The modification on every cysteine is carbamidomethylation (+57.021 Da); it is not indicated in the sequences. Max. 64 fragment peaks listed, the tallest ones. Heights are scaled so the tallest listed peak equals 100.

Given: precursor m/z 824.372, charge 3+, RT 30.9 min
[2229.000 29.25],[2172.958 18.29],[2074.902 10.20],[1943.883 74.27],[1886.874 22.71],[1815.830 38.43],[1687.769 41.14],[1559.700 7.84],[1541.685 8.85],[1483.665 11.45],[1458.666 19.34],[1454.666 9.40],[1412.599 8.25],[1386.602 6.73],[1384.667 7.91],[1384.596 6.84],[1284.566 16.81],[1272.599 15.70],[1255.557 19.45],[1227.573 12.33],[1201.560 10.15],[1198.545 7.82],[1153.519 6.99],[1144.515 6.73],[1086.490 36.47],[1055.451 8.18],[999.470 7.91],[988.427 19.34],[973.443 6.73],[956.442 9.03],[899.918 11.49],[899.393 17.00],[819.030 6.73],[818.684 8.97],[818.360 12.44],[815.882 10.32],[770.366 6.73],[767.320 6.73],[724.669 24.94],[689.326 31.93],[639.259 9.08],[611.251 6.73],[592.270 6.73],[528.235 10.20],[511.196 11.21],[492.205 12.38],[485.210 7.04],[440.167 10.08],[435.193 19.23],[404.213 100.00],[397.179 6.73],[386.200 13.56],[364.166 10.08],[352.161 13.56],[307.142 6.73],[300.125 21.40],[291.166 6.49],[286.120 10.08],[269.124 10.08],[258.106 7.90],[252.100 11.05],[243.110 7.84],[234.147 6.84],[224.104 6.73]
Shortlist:
* GANGPMGAQGATGEAGRP[Oxidation]GEPGMP[Oxidation]GSK, 90%
* GANGPMGAQGATGEAGRP[Oxidation]GEPGM[Oxidation]PGSK, 5%
These differ only in where the modification sits.
Bonds covered: 19 of 26; Order taken from the database: G1-N3, G13-E14, G16-R17, P18-G19, G22-M23, S26-K27
Peak annotations (best match):
[2229.000 29.25] = y24,[2172.958 18.29] = ?,[2074.902 10.20] = y22,[1943.883 74.27] = y21,[1886.874 22.71] = y20,[1815.830 38.43] = y19,[1687.769 41.14] = y18,[1559.700 7.84] = y16,[1541.685 8.85] = y16-H2O,[1483.665 11.45] = b17,[1458.666 19.34] = y15,[1454.666 9.40] = ?,[1412.599 8.25] = ?,[1386.602 6.73] = ?,[1384.667 7.91] = ?,[1384.596 6.84] = y14-NH3,[1284.566 16.81] = ?,[1272.599 15.70] = y13,[1255.557 19.45] = y13-NH3,[1227.573 12.33] = ?,[1201.560 10.15] = y12,[1198.545 7.82] = y26-H2O++,[1153.519 6.99] = ?,[1144.515 6.73] = ?,[1086.490 36.47] = y23++,[1055.451 8.18] = ?,[999.470 7.91] = ?,[988.427 19.34] = y10,[973.443 6.73] = ?,[956.442 9.03] = ?,[899.918 11.49] = y19-NH3++,[899.393 17.00] = ?,[819.030 6.73] = ?,[818.684 8.97] = precursor-NH3+++,[818.360 12.44] = y8,[815.882 10.32] = y17++,[770.366 6.73] = ?,[767.320 6.73] = b9-NH3,[724.669 24.94] = ?,[689.326 31.93] = y7,[639.259 9.08] = b8-NH3,[611.251 6.73] = ?,[592.270 6.73] = y6,[528.235 10.20] = ?,[511.196 11.21] = b6-NH3,[492.205 12.38] = ?,[485.210 7.04] = ?,[440.167 10.08] = ?,[435.193 19.23] = ?,[404.213 100.00] = y4,[397.179 6.73] = b5,[386.200 13.56] = y4-H2O,[364.166 10.08] = ?,[352.161 13.56] = ?,[307.142 6.73] = ?,[300.125 21.40] = b4,[291.166 6.49] = y3,[286.120 10.08] = GPM internal,[269.124 10.08] = NGP internal,[258.106 7.90] = GEA internal,[252.100 11.05] = ?,[243.110 7.84] = b3,[234.147 6.84] = y2,[224.104 6.73] = ?

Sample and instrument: Material from Oncorhynchus mykiss was analysed. Recorded for this sample: material: posterior intestinal mucosa; treatment: mock exposure (sterile tryptic soya broth); time: 3 days post exposure; extract: FASP tryptic digest. Enzyme used for proteolysis: trypsin. For these measurements the instrument was TripleTOF 5600.